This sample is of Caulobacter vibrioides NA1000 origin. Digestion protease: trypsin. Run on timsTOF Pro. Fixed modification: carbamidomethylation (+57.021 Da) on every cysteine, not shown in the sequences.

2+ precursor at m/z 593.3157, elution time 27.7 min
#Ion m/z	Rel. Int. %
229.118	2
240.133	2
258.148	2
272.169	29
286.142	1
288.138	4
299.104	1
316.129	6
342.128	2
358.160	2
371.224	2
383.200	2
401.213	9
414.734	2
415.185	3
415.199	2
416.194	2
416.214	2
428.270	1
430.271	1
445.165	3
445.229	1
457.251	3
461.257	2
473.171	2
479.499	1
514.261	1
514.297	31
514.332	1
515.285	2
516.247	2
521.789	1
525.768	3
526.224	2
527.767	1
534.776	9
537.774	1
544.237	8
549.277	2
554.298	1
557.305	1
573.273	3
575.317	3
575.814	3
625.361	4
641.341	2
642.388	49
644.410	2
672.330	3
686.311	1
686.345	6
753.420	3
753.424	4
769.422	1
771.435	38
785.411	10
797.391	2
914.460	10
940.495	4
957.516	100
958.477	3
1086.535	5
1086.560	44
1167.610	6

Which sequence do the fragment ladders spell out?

Precursor record: m/z 593.3157 | charge 2+ | neutral mass 1184.617 Da.

Series: y; read from: C-terminus; start: water plus a proton (19.018):
y2 272.169: +253.151 = a gap (could be P + R, in either order)
y3 401.213: +129.044 = E
y4 514.297: +113.084 = L/I
y5 642.388: +128.091 = K
y6 771.435: +129.047 = E
y7 957.516: +186.081 = W
y8 1086.560: +129.044 = E
Difference between MH+ and the last y ion: 99.06 = V

Series: b; read from: N-terminus; start: a proton (1.007):
b2 229.118: +228.111 = a gap (could be D + L/I, or E + V, or M + P, in either order)
b3 415.199: +186.081 = W
b4 544.237: +129.038 = E
b5 672.330: +128.093 = K
b6 785.411: +113.081 = L/I
b7 914.460: +129.049 = E
Step from the final b ion to the whole peptide (MH+ - H2O): 253.15 = a gap (could be P + R, in either order)

Sequence with mass gaps: VEWEKLE<253.151>. Read L as L or I.

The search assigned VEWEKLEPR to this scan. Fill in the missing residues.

253.151 = PR (calculated 253.154)
Total: 1184.619 Da calculated, 1184.617 Da from the precursor.

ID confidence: high, 99%
Peaks accounted for: 229.118 (b2), 272.169 (y2), 316.129 (int. EW), 383.200 (y3-H2O), 401.213 (y3), 415.199 (b3), 514.297 (y4), 516.247 (a4), 526.224 (b4-H2O), 534.776 (y8-H2O^2), 544.237 (b4), 557.305 (int. WEKL), 625.361 (y5-NH3), 642.388 (y5), 672.330 (b5), 753.424 (y6-H2O), 771.435 (y6), 785.411 (b6), 914.460 (b7), 940.495 (y7-NH3), 957.516 (y7), 1086.560 (y8)